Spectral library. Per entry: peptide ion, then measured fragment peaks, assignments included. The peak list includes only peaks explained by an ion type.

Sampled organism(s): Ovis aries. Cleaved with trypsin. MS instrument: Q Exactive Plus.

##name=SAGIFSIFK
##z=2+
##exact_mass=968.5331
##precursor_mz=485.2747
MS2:
84.081 <8>[imm K-NH3]  86.097 <100>[imm L/I]  120.081 <34>[imm F]
129.102 <8>[y1-H2O]  130.086 <7>[y1-NH3]  131.081 <83>[a2]
143.118 <19>[int GI-CO]  147.113 <13>[y1]  159.076 <30>[b2]
171.112 <6>[int GI]  173.128 <7>[int SI-CO]  201.123 <5>[int SI]
216.098 <15>[b3]  235.107 <5>[int FS]  276.170 <6>[y2-H2O]
294.181 <25>[y2]  318.181 <5>[int GIF]  405.213 <8>[int GIFS]
407.265 <5>[y3]  494.296 <9>[y4]  641.367 <17>[y5]
811.468 <12>[y7]
Posterior probability: 99%

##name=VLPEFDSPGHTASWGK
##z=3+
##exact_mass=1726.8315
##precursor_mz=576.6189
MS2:
120.081 <83>[imm F]  129.102 <52>[y1-H2O]  130.086 <25>[y1-NH3]
147.113 <39>[y1]  159.091 <46>[imm W]  185.165 <100>[a2]
199.108 <89>[int PE-CO]  204.134 <36>[y2]  213.160 <31>[b2]
227.103 <77>[int PE]  470.735 <25>[y9²⁺]  477.246 <26>[y4]
514.251 <23>[y10²⁺]  548.282 <24>[y5]  649.330 <44>[y6]
843.414 <23>[y8]  940.463 <63>[y9]  1027.498 <24>[y10]
Posterior probability: 99%